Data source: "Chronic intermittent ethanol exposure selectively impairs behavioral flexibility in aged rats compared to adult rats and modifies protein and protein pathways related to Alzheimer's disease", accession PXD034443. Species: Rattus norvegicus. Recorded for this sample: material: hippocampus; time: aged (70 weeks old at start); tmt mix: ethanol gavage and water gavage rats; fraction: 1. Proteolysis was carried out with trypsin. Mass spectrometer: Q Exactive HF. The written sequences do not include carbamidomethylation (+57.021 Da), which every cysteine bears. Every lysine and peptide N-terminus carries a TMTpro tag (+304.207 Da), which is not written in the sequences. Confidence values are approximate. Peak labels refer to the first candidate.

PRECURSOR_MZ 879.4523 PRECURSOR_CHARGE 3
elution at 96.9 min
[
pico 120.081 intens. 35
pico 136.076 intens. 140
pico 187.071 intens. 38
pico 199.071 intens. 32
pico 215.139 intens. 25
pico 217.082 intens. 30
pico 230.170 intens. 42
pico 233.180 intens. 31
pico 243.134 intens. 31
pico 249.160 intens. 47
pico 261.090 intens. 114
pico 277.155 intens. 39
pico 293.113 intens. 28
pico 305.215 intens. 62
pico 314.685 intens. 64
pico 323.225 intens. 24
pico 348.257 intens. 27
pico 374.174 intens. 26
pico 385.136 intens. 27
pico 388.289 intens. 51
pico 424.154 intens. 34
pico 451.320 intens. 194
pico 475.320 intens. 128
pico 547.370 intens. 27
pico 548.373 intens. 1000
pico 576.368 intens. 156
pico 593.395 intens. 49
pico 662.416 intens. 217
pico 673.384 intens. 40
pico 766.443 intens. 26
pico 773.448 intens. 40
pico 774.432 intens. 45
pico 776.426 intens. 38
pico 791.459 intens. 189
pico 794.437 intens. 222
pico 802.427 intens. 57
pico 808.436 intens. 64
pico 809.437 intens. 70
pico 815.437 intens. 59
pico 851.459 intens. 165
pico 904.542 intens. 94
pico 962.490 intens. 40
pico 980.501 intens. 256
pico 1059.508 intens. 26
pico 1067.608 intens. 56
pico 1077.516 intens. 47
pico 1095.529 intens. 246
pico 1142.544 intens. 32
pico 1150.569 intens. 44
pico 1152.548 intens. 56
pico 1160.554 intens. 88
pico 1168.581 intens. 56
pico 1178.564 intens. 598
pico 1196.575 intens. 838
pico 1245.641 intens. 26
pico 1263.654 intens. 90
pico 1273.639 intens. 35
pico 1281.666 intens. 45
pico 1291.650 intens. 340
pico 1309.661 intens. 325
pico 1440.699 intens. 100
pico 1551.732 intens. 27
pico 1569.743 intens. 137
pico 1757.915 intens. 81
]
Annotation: immonium Y (136.076), GE internal (187.071), DT-H2O internal (199.071), IT internal (215.139), DT internal (217.082), LE internal (243.134), YL-CO internal (249.160), ME internal (261.090), YL internal (277.155), EY internal (293.113), tag ion (305.215), LME internal (374.174), MEY internal (424.154), y1 (451.320), b2 (475.320), y2 (548.373), b3 (576.368), y3 (662.416), a4 (766.443), y4-H2O (773.448), y4-NH3 (774.432), b4-H2O (776.426), y4 (791.459), b4 (794.437), b5 (851.459), y5 (904.542), b6-H2O (962.490), b6 (980.501), y6 (1067.608), b7-H2O (1077.516), b7 (1095.529), a8 (1168.581), b8-H2O (1178.564), b8 (1196.575), a9 (1281.666), b9-H2O (1291.650), b9 (1309.661), b10 (1440.699), b11-H2O (1551.732), b11 (1569.743)
Likeliest peptide: GITW[Dioxidation]GEDTLMEYLENPK
P(correct): 90%
Molecular formula: C105[13C]14H184N22[15N]4O38S
Calculated mass: 2635.3337 Da
Mass error: +0.5 ppm
Matched intensity: 85%
Bonds covered: 15 of 16
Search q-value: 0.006
Neutral mass: 2635.335 Da